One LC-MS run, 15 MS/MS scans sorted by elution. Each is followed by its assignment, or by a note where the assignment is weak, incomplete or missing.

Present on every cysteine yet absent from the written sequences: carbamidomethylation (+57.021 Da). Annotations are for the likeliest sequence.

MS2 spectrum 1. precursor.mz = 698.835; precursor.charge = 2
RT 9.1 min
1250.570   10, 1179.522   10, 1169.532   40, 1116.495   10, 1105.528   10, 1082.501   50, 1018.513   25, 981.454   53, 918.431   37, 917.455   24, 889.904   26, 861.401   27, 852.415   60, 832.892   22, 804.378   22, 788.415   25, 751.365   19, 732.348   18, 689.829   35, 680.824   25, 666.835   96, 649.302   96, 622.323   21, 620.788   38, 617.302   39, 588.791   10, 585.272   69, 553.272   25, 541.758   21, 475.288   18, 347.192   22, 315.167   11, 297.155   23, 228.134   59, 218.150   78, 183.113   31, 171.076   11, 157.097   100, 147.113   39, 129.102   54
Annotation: 147.113 y1 +K | 218.150 y2 +A | 347.192 y3 +E | 475.288 y4 +K | 622.323 y5 +M[+15.9949] | 751.365 y6 +E | 852.415 y7 +T | 981.454 y8 +E | 1082.501 y9 +T | 541.758 y9^2 | 1169.532 y10 +S | 585.272 y10^2 | 620.788 y11^2 +A | 649.302 y12^2 +G | 157.097 b2 +VG | 228.134 b3 +A | 315.167 b4 +S | 1179.522 b11 | 1250.570 b12 +A | 788.415 y7-64 | 917.455 y8-64 | 553.272 y10-64^2 | 588.791 y11-64^2 | 617.302 y12-64^2 | 297.155 b4-18 | 129.102 a2 | 666.835 precursor-64^2 | 689.829 precursor-18^2
Proposed sequence: VGASTETEM[+15.9949]KEAK
Certainty: 99%
Modified residues: oxidation on M9
Matched intensity: 81%
Cleavages seen: 12 of 12
Stretches of unproven order: none

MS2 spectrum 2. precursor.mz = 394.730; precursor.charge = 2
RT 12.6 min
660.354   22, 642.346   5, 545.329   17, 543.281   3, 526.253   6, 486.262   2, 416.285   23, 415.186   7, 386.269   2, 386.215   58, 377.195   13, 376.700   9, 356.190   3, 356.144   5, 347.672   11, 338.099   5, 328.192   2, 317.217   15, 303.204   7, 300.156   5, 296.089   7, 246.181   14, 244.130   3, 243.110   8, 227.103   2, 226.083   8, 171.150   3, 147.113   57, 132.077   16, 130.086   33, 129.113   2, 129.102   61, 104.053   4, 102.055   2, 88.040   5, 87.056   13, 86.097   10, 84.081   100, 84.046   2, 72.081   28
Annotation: 147.113 y1 +K | 246.181 y2 +V | 303.204 y3 +G | 416.285 y4 +I | 545.329 y5 +E | 660.354 y6 +D | 244.130 b2 +KD | 486.262 b4 +EI | 543.281 b5 +G | 642.346 b6 +V | 129.102 y1-18 | 130.086 y1-17 | 227.103 b2-17 | 356.144 b3-17 | 526.253 b5-17 | 386.215 precursor-17^2 | 300.156 int EIG | 72.081 Imm-V | 84.046 Imm-E-18 | 84.081 Imm-K-17 | 86.097 Imm-L/I | 88.040 Imm-D | 102.055 Imm-E
Proposed sequence: KDEIGVK
Certainty: 50%
Alternatives: KDELGVK [50%]

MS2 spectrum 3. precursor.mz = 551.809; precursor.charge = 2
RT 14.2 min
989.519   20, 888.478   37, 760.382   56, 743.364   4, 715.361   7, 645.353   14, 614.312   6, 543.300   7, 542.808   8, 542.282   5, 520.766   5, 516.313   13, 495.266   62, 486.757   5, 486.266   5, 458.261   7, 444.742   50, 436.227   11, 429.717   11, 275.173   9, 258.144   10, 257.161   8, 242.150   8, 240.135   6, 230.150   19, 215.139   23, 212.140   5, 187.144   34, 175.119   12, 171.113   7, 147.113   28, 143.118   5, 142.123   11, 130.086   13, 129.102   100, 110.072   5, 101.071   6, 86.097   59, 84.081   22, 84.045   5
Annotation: 147.113 y1 +K | 275.173 y2 +Q | 516.313 y5 +AGL | 645.353 y6 +E | 760.382 y7 +D | 888.478 y8 +K | 444.742 y8^2 | 989.519 y9 +T | 495.266 y9^2 | 215.139 b2 +IT | 458.261 b4 +KD | 715.361 b7 +EAG | 129.102 y1-18 | 130.086 y1-17 | 257.161 y2-18 | 258.144 y2-17 | 436.227 y8-17^2 | 486.266 y9-18^2 | 486.757 y9-17^2 | 187.144 a2 | 542.808 precursor-18^2 | 543.300 precursor-17^2 | 143.118 int GL-28 | 171.113 int GL | 212.140 int TK-18 | 230.150 int TK | 242.150 int LQ | 84.045 Imm-E-18 | 84.081 Imm-K-17 | 86.097 Imm-L/I | 101.071 Imm-Q
Proposed sequence: ITKDEAGLQK
Certainty: 99%
Modified residues: none
Matched intensity: 91%
Cleavages seen: 8 of 9
Stretches of unproven order: A6-G7

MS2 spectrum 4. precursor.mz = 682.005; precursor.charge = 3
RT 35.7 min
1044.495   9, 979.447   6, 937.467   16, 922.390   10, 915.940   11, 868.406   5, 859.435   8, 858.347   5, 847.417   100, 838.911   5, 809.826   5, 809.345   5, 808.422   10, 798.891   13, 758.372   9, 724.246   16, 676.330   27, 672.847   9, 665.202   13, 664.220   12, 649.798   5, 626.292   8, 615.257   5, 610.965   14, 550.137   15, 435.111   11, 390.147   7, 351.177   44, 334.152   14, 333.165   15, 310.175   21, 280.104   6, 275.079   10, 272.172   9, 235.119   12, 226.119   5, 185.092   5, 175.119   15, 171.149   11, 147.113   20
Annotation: 147.113 y1 +K | 310.175 y2 +Y | 808.422 y6 | 937.467 y7 +E | 798.891 y13^2 | 847.417 y14^2 +P | 915.940 y15^2 +H | 610.965 y15^3 | 351.177 b3 +VNH | 979.447 b9 | 838.911 y14-17^2 | 333.165 b3-18 | 334.152 b3-17 | 676.330 precursor-17^3 | 185.092 int PS | 235.119 int HP
Proposed sequence: VNHPSISEDKEQQELYK
Certainty: 99%
Modified residues: none
Matched intensity: 61%
Cleavages seen: 8 of 16
Stretches of unproven order: V1-N2, S5-D9, Q12-L15

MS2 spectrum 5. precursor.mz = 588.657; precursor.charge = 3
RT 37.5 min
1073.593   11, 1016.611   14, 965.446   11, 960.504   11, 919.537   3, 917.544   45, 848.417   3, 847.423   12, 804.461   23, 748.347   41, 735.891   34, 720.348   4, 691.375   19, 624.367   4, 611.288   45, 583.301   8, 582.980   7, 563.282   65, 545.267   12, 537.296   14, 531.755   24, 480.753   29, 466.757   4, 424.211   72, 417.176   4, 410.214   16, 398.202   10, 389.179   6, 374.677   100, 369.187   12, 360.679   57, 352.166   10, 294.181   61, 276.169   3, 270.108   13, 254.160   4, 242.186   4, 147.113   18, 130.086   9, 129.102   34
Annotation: 147.113 y1 +K | 294.181 y2 +F | 563.282 y5 +PGD | 691.375 y6 +K | 804.461 y7 +L | 917.544 y8 +I | 1016.611 y9 +V | 254.160 b2 +RP | 369.187 b3 +D | 611.288 b5 +NQ | 748.347 b6 +H | 374.677 b6^2 | 847.423 b7 +V | 424.211 b7^2 | 960.504 b8 +I | 480.753 b8^2 | 537.296 b9^2 +L | 735.891 b13^2 | 129.102 y1-18 | 130.086 y1-17 | 276.169 y2-18 | 545.267 y5-18 | 720.348 a6 | 582.980 precursor-17^3 | 242.186 int LK | 270.108 int PGD | 398.202 int KPGD | 417.176 int PGDF
Proposed sequence: RPDNQHVILKPGDFK
Certainty: 99%
Modified residues: none
Matched intensity: 82%
Cleavages seen: 10 of 14
Stretches of unproven order: R1-P2, N4-Q5, P11-D13

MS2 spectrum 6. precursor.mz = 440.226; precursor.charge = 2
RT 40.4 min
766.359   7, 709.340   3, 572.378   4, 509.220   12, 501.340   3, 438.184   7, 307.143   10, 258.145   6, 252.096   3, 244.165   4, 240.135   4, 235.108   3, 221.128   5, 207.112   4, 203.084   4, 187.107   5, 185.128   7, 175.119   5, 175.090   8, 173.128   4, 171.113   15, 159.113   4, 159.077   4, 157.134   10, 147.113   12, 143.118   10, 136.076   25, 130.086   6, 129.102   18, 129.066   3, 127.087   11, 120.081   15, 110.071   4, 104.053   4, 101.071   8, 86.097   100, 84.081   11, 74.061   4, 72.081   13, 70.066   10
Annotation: 147.113 y1 +K | 307.143 y2 +C | 438.184 y3 +M | 509.220 y4 +A | 709.340 y6 +SL | 766.359 y7 +G | 171.113 b2 +LG | 258.145 b3 +S | 129.102 y1-18 | 130.086 y1-17 | 240.135 b3-18 | 143.118 a2 | 157.134 int LA-28 | 175.090 int AM-28 | 185.128 int LA | 203.084 int AM | 84.081 Imm-K-17 | 86.097 Imm-L/I | 104.053 Imm-M
Proposed sequence: LGSLAMCK
Certainty: 99%
Modified residues: only the fixed ones
Matched intensity: 64%
Cleavages seen: 7 of 7
Stretches of unproven order: none

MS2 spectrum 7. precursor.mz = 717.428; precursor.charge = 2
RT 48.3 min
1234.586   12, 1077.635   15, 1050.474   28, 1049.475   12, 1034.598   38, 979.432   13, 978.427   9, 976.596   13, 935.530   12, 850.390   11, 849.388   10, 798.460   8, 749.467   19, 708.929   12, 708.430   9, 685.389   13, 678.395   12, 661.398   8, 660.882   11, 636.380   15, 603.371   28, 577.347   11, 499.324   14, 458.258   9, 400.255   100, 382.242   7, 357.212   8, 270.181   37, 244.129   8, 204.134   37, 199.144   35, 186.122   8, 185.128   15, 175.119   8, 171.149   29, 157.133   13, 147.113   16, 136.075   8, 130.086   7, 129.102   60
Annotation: 147.113 y1 +K | 204.134 y2 +G | 400.255 y4 +PV | 499.324 y5 +V | 636.380 y6 +H | 749.467 y7 +I | 976.596 y9 +NI | 1077.635 y10 +T | 603.371 y11^2 +K | 660.882 y12^2 +D | 357.212 b3 +LDK | 458.258 b4 +T | 685.389 b6 +NI | 798.460 b7 +I | 935.530 b8 +H | 1034.598 b9 +V | 129.102 y1-18 | 130.086 y1-17 | 186.122 y2-18 | 382.242 y4-18 | 708.430 precursor-18^2 | 244.129 int DK | 708.929 precursor-18^2 isotope
Proposed sequence: LDKTNIIHVPVGK
Certainty: 99%
Modified residues: none
Matched intensity: 63%
Cleavages seen: 10 of 12
Stretches of unproven order: N5-I6, P10-V11

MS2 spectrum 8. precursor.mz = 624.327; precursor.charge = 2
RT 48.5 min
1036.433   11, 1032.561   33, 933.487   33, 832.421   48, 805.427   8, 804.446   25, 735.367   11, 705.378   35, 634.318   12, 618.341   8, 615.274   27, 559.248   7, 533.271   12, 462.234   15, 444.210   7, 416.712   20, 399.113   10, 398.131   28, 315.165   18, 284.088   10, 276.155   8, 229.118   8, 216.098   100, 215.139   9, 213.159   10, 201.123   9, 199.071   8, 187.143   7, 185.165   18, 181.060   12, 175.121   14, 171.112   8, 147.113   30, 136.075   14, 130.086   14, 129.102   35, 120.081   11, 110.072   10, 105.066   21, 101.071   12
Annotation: 147.113 y1 +K | 618.341 y6 | 705.378 y7 +S | 804.446 y8 +V | 933.487 y9 +E | 1032.561 y10 +V | 216.098 b2 +SQ | 315.165 b3 +V | 444.210 b4 +E | 129.102 y1-18 | 130.086 y1-17 | 199.071 b2-17 | 201.123 int VE-28 | 229.118 int VE | 101.071 Imm-Q
Proposed sequence: SQVEVSATDAIK
Certainty: 99%
Modified residues: none
Matched intensity: 51%
Cleavages seen: 6 of 11
Stretches of unproven order: S1-Q2, A7-I11

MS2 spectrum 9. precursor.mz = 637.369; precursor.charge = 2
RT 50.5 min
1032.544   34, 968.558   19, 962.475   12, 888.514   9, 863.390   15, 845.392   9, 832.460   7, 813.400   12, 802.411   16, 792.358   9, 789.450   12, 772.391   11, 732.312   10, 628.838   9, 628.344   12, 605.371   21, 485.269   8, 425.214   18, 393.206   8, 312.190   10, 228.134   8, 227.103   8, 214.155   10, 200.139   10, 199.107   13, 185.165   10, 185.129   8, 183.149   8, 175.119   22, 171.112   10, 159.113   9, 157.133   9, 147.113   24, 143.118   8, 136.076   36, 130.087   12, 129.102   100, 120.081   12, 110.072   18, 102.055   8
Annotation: 175.119 y1 +R | 832.460 y8 | 1032.544 y10 +AE | 968.558 y10-64 | 605.371 precursor-64^2 | 102.055 Imm-E
Proposed sequence: KIAEGLVAM[+15.9949]AVR
Certainty: 90%
Modified residues: oxidation on M9
Matched intensity: 19%
Cleavages seen: 3 of 11
Stretches of unproven order: K1-I2, A3-E4, G5-V11

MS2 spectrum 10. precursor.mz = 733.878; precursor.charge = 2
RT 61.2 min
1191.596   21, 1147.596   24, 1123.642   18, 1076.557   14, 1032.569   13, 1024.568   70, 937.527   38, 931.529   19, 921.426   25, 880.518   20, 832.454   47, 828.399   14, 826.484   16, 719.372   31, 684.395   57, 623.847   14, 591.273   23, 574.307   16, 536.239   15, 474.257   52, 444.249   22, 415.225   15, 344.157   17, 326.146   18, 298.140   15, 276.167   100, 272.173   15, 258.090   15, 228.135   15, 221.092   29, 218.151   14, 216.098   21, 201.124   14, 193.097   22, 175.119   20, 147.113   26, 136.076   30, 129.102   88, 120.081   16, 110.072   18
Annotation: 175.119 y1 +R | 276.167 y2 +T | 591.273 y5 +AED | 719.372 y6 +K | 832.454 y7 +I | 931.529 y8 +V | 1032.569 y9 +T | 1147.596 y10 +D | 574.307 y10^2 | 623.847 y11^2 +V | 221.092 b2 +GY | 536.239 b5 +VDT | 474.257 b9^2 | 1076.557 b10 +E | 1191.596 b11 +D | 193.097 a2 | 201.124 int TV | 136.076 Imm-Y
Proposed sequence: GYVDTVIKAEDTR
Certainty: 99%
Modified residues: none
Matched intensity: 47%
Cleavages seen: 11 of 12
Stretches of unproven order: G1-Y2

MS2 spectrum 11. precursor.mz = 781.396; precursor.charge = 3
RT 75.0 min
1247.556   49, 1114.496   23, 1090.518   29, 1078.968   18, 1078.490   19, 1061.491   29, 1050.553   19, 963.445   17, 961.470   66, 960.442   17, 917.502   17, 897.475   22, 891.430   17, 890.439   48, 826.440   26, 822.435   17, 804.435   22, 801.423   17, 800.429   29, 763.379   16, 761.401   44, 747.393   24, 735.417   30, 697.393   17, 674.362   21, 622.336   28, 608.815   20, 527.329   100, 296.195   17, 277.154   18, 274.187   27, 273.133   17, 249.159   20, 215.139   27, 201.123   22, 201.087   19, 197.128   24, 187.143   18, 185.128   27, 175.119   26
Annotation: 175.119 y1 +R | 274.187 y2 +V | 527.329 y5 +PGV | 674.362 y6 +M[+15.9949] | 761.401 y7 +S | 890.439 y8 +E | 961.470 y9 +A | 1090.518 y10 +E | 622.336 b6 | 735.417 b7 +L | 822.435 b8 +S | 1050.553 b10 +ID | 826.440 y8-64 | 897.475 y9-64 | 804.435 b8-18 | 917.502 b9-18 | 201.087 int EA | 201.123 int LS
Proposed sequence: VSHANILSIDTTEAESM[+15.9949]PGVVR
Certainty: 99%
Modified residues: oxidation on M17
Matched intensity: 55%
Cleavages seen: 12 of 21
Stretches of unproven order: V1-I6, I9-D10, P18-V20

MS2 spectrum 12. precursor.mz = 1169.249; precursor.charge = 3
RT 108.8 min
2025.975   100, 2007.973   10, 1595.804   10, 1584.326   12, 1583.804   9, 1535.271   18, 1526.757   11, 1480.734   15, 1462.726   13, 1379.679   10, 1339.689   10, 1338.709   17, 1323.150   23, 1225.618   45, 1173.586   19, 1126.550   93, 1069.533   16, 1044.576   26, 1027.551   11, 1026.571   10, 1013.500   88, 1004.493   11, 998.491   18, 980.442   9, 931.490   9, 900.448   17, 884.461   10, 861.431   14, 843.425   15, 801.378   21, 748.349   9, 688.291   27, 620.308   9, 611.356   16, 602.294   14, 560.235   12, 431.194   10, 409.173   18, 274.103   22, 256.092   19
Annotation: 611.356 y5 | 884.461 y8 +TGD | 998.491 y9 +N | 1069.533 y10 +A | 1126.550 y11 +G | 1225.618 y12 +V | 1338.709 y13 +L | 1595.804 y15 +EQ | 2025.975 y19 | 1013.500 y19^2 | 1323.150 y25^2 | 1379.679 y26^2 +L | 1535.271 y29^2 +PLT | 274.103 b3 +GTD | 748.349 b7 | 861.431 b8 +L | 1480.734 b14 | 2007.973 y19-18 | 1004.493 y19-18^2 | 1526.757 y29-17^2 | 256.092 b3-18 | 843.425 b8-18 | 900.448 b9-18 | 1462.726 b14-18 | 431.194 int PGFE | 560.235 int PGFEE | 688.291 int PGFEEQ
Proposed sequence: GTDYPLTLGSNTFIPGFEEQLVGANTGDHVEVK
Certainty: 90%
Modified residues: none
Matched intensity: 79%
Cleavages seen: 13 of 32
Stretches of unproven order: G1-D3, P5-T7, G9-I14, P15-E18, E19-Q20, T26-D28, H29-K33

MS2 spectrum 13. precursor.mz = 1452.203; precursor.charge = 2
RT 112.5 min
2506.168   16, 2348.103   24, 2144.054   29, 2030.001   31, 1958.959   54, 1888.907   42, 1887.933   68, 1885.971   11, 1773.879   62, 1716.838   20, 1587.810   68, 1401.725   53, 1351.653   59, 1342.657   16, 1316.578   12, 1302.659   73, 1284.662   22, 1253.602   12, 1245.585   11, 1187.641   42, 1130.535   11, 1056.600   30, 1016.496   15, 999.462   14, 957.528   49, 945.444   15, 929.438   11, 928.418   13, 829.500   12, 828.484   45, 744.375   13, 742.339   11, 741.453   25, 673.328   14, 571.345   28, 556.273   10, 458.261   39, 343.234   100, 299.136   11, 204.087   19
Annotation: 343.234 y3 +PVK | 458.261 y4 +D | 571.345 y5 +I | 741.453 y7 +GI | 828.484 y8 +S | 957.528 y9 +E | 1056.600 y10 +V | 1187.641 y11 +M | 1302.659 y12 +D | 1401.725 y13 +V | 1587.810 y14 +W | 1716.838 y15 +E | 1773.879 y16 +G | 1887.933 y17 +N | 1958.959 y18 +A | 2030.001 y19 +A | 2144.054 y20 +N | 2348.103 y22 +GF | 2506.168 y24 +GT | 1253.602 y24^2 | 1351.653 y26^2 +PV | 299.136 b3 +NSP | 556.273 b6 +VGT | 945.444 b10 | 1016.496 b11 +A | 1130.535 b12 +N | 1316.578 b14 +GE | 1284.662 y12-18 | 1342.657 y26-18^2 | 742.339 b8-18 | 928.418 b10-17 | 999.462 b11-17
Proposed sequence: NSPVGTGFNAANGEWVDMVESGIIDPVK
Certainty: 99%
Modified residues: none
Matched intensity: 89%
Cleavages seen: 21 of 27
Stretches of unproven order: N1-S2, G5-T6, G7-F8, G22-I23, P26-K28

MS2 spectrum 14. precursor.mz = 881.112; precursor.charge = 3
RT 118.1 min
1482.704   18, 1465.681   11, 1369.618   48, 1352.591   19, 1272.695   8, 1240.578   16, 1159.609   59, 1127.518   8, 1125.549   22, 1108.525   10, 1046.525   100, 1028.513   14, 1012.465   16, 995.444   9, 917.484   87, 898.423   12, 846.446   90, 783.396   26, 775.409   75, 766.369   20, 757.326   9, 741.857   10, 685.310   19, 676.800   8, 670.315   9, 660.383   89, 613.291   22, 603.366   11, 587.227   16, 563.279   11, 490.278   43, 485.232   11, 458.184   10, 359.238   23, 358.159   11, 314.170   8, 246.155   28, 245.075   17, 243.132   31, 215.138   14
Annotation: 246.155 y2 +AR | 359.238 y3 +I | 490.278 y4 +M | 603.366 y5 +I | 660.383 y6 +G | 775.409 y7 +D | 846.446 y8 +A | 917.484 y9 +A | 1046.525 y10 +E | 1159.609 y11 +I | 1272.695 y12 +I | 243.132 b2 +IE | 485.232 b4 +NQ | 613.291 b5 +Q | 670.315 b6 +G | 783.396 b7 +I | 898.423 b8 +D | 1012.465 b9 +N | 1125.549 b10 +I | 1240.578 b11 +D | 1369.618 b12 +E | 1482.704 b13 +I | 1028.513 y10-18 | 766.369 b7-17 | 995.444 b9-17 | 1108.525 b10-17 | 1352.591 b12-17 | 1465.681 b13-17 | 215.138 a2 | 245.075 int DE | 314.170 int IEA | 358.159 int IDE | 458.184 int DNID
Proposed sequence: IENQQGIDNIDEIIEAADGIMIAR
Certainty: 99%
Modified residues: none
Matched intensity: 92%
Cleavages seen: 20 of 23
Stretches of unproven order: I1-E2, N3-Q4, A23-R24

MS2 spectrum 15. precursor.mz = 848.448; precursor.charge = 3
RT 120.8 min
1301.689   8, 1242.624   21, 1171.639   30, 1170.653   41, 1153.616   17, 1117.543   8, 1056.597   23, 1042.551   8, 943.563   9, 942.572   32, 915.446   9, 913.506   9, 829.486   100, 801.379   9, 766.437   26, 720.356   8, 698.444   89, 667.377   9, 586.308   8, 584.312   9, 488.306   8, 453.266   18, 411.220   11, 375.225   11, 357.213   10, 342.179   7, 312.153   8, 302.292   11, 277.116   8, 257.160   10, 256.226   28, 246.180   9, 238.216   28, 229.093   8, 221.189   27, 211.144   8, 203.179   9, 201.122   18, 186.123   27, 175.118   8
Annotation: 246.180 y2 +VK | 375.225 y3 +E | 488.306 y4 +L | 698.444 y6 +PL | 829.486 y7 +M | 942.572 y8 +I | 1056.597 y9 +N | 1170.653 y10 +N | 1301.689 y11 +M | 257.160 b3 +AGK | 667.377 b7 | 766.437 b8 +V | 913.506 b9 +F | 1042.551 b10 +E | 586.308 b11^2 +E | 1242.624 b12 +A | 801.379 b15^2 +MNN | 357.213 y3-18 | 1153.616 y10-17 | 186.123 int GK | 211.144 int PL | 229.093 int NN | 277.116 int FE | 411.220 int PAIE | 453.266 int PLLE
Proposed sequence: AGKPAIEVFEEAMNNIMPLLEVK
Certainty: 99%
Modified residues: none
Matched intensity: 71%
Cleavages seen: 15 of 22
Stretches of unproven order: A1-K3, P4-E7, P18-L19, V22-K23

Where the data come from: Digestion enzyme: trypsin.